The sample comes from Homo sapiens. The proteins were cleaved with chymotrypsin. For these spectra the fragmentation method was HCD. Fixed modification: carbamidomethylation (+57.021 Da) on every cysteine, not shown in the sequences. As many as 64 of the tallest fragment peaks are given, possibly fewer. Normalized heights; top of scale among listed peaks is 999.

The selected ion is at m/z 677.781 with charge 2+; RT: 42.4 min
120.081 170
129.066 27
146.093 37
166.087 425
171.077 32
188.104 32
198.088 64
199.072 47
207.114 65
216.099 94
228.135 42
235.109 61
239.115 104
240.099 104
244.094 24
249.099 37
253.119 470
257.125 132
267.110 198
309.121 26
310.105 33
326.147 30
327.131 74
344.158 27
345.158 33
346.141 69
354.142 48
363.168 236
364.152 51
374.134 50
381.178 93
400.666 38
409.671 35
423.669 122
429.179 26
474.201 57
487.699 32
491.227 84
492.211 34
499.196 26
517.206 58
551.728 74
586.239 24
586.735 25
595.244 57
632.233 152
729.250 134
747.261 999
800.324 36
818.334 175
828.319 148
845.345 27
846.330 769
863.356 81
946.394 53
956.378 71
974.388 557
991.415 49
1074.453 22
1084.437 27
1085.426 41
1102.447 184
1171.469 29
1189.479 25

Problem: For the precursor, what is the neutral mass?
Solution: Take the m/z, subtract 1.00728, multiply what remains by 2, and you get 1353.547 Da.

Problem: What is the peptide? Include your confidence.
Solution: HESYDDVQQSF (high, 99%)

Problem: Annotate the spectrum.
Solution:
- 120.08: imm(F)
- 166.09: y1
- 188.10: int. QS-CO
- 198.09: int. QS-H2O
- 216.10: int. QS
- 228.14: int. VQ
- 235.11: y2-H2O
- 239.12: a2
- 249.10: b2-H2O
- 253.12: y2
- 257.13: int. QQ
- 267.11: b2
- 326.15: a3
- 344.16: int. QQS
- 354.14: b3
- 363.17: y3-H2O
- 364.15: y3-NH3
- 374.13: b6 2+
- 381.18: y3
- 423.67: b7 2+
- 487.70: b8 2+
- 491.23: y4-H2O
- 492.21: y4-NH3
- 499.20: b4-H2O
- 517.21: b4
- 551.73: b9 2+
- 586.24: b10-H2O 2+
- 586.74: b10-NH3 2+
- 595.24: b10 2+
- 632.23: b5
- 729.25: b6-H2O
- 747.26: b6
- 818.33: a7
- 828.32: b7-H2O
- 846.33: b7
- 946.39: a8
- 956.38: b8-H2O
- 974.39: b8
- 1074.45: a9
- 1084.44: b9-H2O
- 1085.43: b9-NH3
- 1102.45: b9
- 1171.47: b10-H2O
- 1189.48: b10

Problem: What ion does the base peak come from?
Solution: You are looking at b6 at m/z 747.261, which corresponds to the first 6 residues (HESYDD), charge 1+.

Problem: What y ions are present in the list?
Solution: y1, y2 and y3.